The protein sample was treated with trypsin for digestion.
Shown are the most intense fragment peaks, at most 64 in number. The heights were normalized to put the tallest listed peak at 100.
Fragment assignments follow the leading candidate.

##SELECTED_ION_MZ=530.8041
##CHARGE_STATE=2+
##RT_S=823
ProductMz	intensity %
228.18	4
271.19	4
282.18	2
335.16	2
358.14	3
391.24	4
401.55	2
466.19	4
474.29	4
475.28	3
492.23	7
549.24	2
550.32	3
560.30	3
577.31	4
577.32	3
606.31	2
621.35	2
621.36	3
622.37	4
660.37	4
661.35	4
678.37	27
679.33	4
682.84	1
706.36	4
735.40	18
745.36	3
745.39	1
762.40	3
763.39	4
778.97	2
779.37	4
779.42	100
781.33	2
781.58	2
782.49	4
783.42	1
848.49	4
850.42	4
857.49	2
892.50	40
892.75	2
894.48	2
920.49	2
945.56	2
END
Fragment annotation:
282.18,b3
474.29,y3
492.23,int. TGFW
621.35,y4
661.35,y5-NH3
678.37,y5
762.40,y6-NH3
779.42,y6
892.50,y7
Likeliest peptide: APITGFWIR - secure
Chemical formula: C52H77N13O11
Precursor mass error: +6.7 ppm
Matched intensity: 61%
Bond coverage: 5 of 8
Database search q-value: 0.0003